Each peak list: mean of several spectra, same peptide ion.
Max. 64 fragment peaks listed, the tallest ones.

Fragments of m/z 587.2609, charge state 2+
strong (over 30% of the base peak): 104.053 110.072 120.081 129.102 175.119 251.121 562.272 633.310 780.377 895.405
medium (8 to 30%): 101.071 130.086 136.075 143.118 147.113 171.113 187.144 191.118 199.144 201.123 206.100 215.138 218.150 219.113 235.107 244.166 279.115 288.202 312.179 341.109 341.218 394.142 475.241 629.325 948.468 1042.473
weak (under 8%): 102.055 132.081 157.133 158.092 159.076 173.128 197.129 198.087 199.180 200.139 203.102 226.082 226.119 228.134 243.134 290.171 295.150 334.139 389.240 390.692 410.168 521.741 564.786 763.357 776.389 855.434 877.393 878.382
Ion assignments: 104.053 -> Imm-M, 110.072 -> Imm-H, 120.081 -> Imm-F, 136.075 -> Imm-Y, 158.092 -> y1-NH3, 159.076 -> int(AS), 175.119 -> y1, 191.118 -> int(FA-CO), 219.113 -> int(FA), 251.121 -> a2, 279.115 -> b2, 295.150 -> y2-NH3, 312.179 -> y2, 334.139 -> int(DFA), 390.692 -> y6++, 394.142 -> b3, 410.168 -> int(FDF), 475.241 -> y3, 521.741 -> y8++, 562.272 -> y4, 633.310 -> y5, 763.357 -> y6-NH3, 780.377 -> y6, 877.393 -> y7-H2O, 878.382 -> y7-NH3, 895.405 -> y7, 1042.473 -> y8
What it could be:
1. MFDFASYHR, probability 99%
Mods: none | Theoretical neutral mass: 1172.5073 Da | Stretches of unproven order: none

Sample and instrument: In terms of species, the sample is from Escherichia coli. Fragmentation technique: HCD.